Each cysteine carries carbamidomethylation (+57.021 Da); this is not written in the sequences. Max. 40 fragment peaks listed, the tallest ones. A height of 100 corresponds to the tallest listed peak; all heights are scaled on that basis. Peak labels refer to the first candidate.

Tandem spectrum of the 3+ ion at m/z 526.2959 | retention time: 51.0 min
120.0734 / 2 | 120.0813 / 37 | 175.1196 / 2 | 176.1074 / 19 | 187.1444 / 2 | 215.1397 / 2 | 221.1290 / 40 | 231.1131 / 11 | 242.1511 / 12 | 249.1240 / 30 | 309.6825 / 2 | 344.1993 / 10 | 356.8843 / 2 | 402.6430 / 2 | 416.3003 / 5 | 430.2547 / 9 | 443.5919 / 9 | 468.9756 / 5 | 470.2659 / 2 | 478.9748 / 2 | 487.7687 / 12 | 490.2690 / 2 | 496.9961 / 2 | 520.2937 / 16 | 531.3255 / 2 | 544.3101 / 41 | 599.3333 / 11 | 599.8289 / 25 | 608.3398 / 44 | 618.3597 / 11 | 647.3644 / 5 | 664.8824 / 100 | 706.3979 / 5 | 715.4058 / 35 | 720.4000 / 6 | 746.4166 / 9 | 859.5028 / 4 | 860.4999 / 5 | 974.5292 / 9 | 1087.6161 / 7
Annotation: 664.8824 y11(2+); 608.3398 y10(2+); 544.3101 y9(2+); 221.1290 a2; 120.0813 Imm-F; 715.4058 y12(2+); 249.1240 b2; 599.8289 y10-NH3(2+); 520.2937 precursor-H2O(3+); 242.1511 int(LQ); 487.7687 y8(2+); 231.1131 b2-H2O; 599.3333 y10-H2O(2+); 618.3597 y5; 344.1993 b3-H2O; 430.2547 y7(2+); 974.5292 y8; 443.5919 y11(3+); 746.4166 y6; 1087.6161 y9; 416.3003 y3; 706.3979 y12-H2O(2+); 859.5028 y7; 187.1444 int(TL-CO); 309.6825 y5(2+); 531.3255 y4; 175.1196 y1; 470.2659 int(LQLD); 490.2690 b4; 215.1397 int(TL)
Possible sequences:
* FTLQLDIQSDKIR	very high
Modifications: none
Elemental formula: C70H117N19O22
Precursor mass error: +2.4 ppm
Matched intensity: 91%
Protein's organism: Homo sapiens
Precursor neutral mass: 1575.866 Da

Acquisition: The material is from Homo sapiens. Fragmented by HCD.